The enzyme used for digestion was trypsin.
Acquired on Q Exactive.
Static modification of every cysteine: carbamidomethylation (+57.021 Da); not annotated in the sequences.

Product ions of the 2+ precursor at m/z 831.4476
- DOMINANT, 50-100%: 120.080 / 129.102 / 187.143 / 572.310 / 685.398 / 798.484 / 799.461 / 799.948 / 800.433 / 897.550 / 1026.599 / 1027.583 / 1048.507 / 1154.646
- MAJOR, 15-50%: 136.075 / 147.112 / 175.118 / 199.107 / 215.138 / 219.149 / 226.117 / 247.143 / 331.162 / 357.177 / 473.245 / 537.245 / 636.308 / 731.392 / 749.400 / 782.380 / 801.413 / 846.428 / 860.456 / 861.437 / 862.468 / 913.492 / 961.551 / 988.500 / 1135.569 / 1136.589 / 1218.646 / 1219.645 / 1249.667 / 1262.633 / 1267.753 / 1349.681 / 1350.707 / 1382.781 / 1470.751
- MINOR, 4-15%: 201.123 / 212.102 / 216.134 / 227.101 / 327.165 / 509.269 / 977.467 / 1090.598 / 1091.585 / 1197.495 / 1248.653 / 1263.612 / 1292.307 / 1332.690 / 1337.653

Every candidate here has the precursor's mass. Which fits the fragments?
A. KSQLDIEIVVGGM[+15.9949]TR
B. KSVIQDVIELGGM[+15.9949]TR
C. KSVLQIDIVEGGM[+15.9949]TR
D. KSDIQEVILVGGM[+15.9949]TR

Answer: D
b and y ions matched to peaks: 8 for A, 3 for B, 4 for C and 13 for D.

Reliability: 99%
What each peak is: 175.118 (y_1), 199.107 (b_2-NH3), 216.134 (b_2), 331.162 (b_3), 357.177 (internal DIQ), 473.245 (y_5-CH4SO), 537.245 (y_5), 572.310 (b_5), 636.308 (y_6), 685.398 (y_7-CH4SO), 731.392 (y_7-H2O), 749.400 (y_7), 798.484 (y_8-CH4SO), 862.468 (y_8), 897.550 (y_9-CH4SO), 913.492 (b_8), 961.551 (y_9), 1026.599 (b_9), 1090.598 (y_10), 1154.646 (y_11-CH4SO), 1218.646 (y_11), 1470.751 (b_14-NH3)